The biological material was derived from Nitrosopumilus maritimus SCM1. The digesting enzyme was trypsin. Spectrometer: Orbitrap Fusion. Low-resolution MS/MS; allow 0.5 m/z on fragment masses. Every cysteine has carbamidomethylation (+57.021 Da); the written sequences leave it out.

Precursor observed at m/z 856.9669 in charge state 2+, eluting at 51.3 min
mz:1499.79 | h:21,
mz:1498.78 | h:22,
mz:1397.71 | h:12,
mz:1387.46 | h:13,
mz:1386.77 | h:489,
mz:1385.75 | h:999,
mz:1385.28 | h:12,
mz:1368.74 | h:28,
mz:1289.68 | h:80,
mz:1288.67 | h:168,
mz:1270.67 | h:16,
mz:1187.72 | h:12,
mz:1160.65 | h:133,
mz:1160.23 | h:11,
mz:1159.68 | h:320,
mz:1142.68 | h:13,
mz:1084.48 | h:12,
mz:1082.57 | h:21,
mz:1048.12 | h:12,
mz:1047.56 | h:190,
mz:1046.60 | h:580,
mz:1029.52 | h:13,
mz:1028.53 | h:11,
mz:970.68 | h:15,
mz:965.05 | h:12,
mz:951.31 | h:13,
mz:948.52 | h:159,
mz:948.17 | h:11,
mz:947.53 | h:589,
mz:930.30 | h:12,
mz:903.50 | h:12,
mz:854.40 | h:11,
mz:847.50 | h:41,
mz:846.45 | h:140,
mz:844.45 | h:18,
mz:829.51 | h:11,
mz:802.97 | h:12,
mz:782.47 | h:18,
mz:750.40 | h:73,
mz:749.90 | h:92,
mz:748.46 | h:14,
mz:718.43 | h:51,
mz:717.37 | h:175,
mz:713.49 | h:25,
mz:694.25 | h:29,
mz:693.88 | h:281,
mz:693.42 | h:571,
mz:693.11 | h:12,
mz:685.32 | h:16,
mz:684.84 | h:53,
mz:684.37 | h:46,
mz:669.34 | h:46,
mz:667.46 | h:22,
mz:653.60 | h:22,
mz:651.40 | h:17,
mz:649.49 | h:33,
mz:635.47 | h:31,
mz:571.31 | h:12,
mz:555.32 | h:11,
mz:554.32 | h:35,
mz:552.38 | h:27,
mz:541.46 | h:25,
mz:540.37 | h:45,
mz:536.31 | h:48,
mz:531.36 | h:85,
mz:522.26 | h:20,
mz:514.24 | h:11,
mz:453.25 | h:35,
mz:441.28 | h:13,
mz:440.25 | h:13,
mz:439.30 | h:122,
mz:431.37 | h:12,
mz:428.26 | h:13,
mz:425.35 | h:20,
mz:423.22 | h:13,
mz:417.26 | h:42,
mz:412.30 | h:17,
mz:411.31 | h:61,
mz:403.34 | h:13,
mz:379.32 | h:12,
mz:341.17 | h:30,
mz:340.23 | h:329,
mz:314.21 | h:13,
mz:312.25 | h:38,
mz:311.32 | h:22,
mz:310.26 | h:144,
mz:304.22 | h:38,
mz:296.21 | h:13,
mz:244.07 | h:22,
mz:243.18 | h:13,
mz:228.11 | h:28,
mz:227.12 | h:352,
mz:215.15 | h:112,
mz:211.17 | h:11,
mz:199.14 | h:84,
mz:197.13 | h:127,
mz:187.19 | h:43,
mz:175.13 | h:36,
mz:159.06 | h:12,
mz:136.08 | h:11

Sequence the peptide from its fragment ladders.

A neutral mass of 1711.919 Da follows from the precursor at m/z 856.9669 with charge 2+.

y ladder, starting at 19.018 for water plus a proton, read from the C-terminus:
y1 175.13: +156.11 = R
y2 304.22: +129.09 = E
y3 417.26: +113.04 = L/I
y4 531.36: +114.10 = N
y5 717.37: +186.01 = W
y6 846.45: +129.08 = E
y7 947.53: +101.08 = T
y8 1046.60: +99.07 = V
y9 1159.68: +113.08 = L/I
y10 1288.67: +128.99 = E
y11 1385.75: +97.08 = P
y12 1498.78: +113.03 = L/I
How far from the last y ion to MH+? 214.15 = a gap that could be D + V, or L/I + T

The b ladder begins at 1.007 (a proton) and is read from the N-terminus:
b2 215.15: +214.14 = a gap that could be D + V, or L/I + T
b4 425.35: +210.20 = a gap that could be L/I + P
b5 554.32: +128.97 = E
b6 667.46: +113.14 = L/I

Combined: (214.14 Da)LPELVTEWNLER. These steps give only the mass of each gap. Read L as L or I.

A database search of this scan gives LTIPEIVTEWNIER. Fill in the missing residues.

214.14 = LT (calculated 214.132)
Total: 1711.914 Da calculated, 1711.919 Da from the precursor.

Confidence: 0.99
Ion assignments:
175.13 y1
187.19 a2
197.13 b2-H2O
215.15 b2
304.22 y2
310.26 b3-H2O
417.26 y3
425.35 b4
531.36 y4
536.31 b5-H2O
554.32 b5
555.32 b5+i
649.49 b6-H2O
667.46 b6
684.37 y11-H2O(2+)
693.42 y11(2+)
717.37 y5
718.43 y5+i
749.90 y12(2+)
846.45 y6
847.50 y6+i
947.53 y7
1046.60 y8
1047.56 y8+i
1159.68 y9
1288.67 y10
1289.68 y10+i
1368.74 y11-NH3
1385.75 y11
1386.77 y11+i
1498.78 y12
1499.79 y12+i